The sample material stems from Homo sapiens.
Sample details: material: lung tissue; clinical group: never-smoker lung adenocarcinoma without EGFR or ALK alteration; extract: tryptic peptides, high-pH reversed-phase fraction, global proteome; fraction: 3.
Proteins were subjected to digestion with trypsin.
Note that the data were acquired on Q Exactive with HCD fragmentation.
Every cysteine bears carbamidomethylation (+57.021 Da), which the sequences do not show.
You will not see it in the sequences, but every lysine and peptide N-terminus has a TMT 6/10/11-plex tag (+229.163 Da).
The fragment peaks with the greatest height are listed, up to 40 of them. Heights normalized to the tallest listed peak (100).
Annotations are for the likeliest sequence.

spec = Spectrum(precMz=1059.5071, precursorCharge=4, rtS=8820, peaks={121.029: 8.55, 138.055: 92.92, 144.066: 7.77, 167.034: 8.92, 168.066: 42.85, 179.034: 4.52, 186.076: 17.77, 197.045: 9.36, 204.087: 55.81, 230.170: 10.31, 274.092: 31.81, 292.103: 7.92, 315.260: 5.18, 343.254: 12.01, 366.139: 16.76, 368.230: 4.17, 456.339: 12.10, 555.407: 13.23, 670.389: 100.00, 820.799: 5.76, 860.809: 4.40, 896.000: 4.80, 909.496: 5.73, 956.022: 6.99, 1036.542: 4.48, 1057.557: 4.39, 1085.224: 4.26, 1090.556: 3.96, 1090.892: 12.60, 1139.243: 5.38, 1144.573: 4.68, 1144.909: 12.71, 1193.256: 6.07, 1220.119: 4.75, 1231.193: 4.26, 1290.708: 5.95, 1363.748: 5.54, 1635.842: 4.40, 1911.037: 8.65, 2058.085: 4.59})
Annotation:
m/z 138.055: ox HexNAc fragment
m/z 144.066: ox HexNAc fragment
m/z 168.066: ox HexNAc-2H2O
m/z 186.076: ox HexNAc-H2O
m/z 204.087: ox HexNAc
m/z 230.170: tag ion
m/z 274.092: ox NeuAc-H2O
m/z 292.103: ox NeuAc
m/z 315.260: a1
m/z 343.254: b1
m/z 366.139: ox HexHexNAc
m/z 368.230: y3-NH3
m/z 456.339: b2
m/z 555.407: b3
m/z 670.389: y6
m/z 860.809: Y1 3+
m/z 909.496: Y1+Fuc 3+
m/z 1036.542: Y4 3+
m/z 1090.556: Y5 3+
m/z 1090.892: Y5 3+ M+1
m/z 1290.708: Y1 2+
m/z 1363.748: Y1+Fuc 2+
Proposed peptide: IIVPLNNREN[+1856.6556]ISDPTSPLR picked at isotope +1 [fairly confident, 90%]
Elemental formula: C172[13C]4H294N33[15N]O84
Monoisotopic mass: 4232.9884 Da
Explained intensity: 81%
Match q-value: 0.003
Protein match: Immunoglobulin J chain (JCHAIN, P01591)
Location: 62-80
Species: Homo sapiens
Precursor neutral mass: 4233.999 Da (M+1 peak)